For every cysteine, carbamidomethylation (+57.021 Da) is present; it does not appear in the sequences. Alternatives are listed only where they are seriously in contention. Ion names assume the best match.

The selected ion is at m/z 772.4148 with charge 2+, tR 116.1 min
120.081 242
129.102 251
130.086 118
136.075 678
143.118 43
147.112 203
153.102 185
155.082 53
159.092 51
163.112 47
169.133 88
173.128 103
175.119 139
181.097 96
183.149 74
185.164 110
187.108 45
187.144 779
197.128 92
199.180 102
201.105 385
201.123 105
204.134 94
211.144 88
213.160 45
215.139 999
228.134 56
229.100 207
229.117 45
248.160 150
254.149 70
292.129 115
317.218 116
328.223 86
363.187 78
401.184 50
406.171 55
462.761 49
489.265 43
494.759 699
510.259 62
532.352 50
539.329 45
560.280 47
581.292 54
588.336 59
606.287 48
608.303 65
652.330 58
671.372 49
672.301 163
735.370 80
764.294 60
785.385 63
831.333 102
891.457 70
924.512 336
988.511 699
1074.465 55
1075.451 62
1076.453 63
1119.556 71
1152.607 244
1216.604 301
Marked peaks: 147.11 y1 +K; 204.13 y2 +G; 317.22 y3 +I; 489.27 y5 +GD; 588.34 y6 +V; 735.37 y7 +M[+15.9949]; 891.46 y9 +GV; 988.51 y10 +P; 494.76 y10++; 1119.56 y11 +M; 560.28 y11++; 1216.60 y12 +P; 215.14 b2 +TL; 328.22 b3 +L; 129.10 y1-H2O; 130.09 y1-NH3; 187.11 y2-NH3; 671.37 y7-CH4SO; 924.51 y10-CH4SO; 462.76 y10-CH4SO++; 1152.61 y12-CH4SO; 197.13 b2-H2O; 187.14 a2; 155.08 internal PG; 183.15 internal LP-CO; 201.11 internal PM-CO; 201.12 internal DI-CO; 211.14 internal LP; 229.10 internal PM; 229.12 internal DI; 254.15 internal PGV; 401.18 internal PGVM[+15.9949]
Best candidate: TLLPMPGVM[+15.9949]VGDIGK, probability 99%
Mods: oxidation on M9 | Molecular formula: C68H118N16O20S2 | Theoretical neutral mass: 1542.8150 Da | Precursor mass error: +0.0 ppm | Intensity explained: 66% | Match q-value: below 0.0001 | Species: Homo sapiens

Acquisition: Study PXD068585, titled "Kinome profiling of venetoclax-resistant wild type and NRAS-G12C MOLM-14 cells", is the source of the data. The specimen is from Homo sapiens. The study asks how acute myeloid leukemia cells become resistant to venetoclax and gilteritinib, with RAS pathway stimulation as the suspected cause. Kinome profiling by multiplexed kinase inhibitor bead enrichment compared MOLM-14 cells with wild type or G12C-mutant NRAS, either treatment-naive or venetoclax resistant. Recorded for this sample: strain: MOLM-14; material: cells; genotype: NRAS G12C; extract: multiplexed kinase inhibitor bead enrichment. The digesting enzyme was trypsin. The measurements used Q Exactive HF as the mass spectrometer and HCD for fragmentation.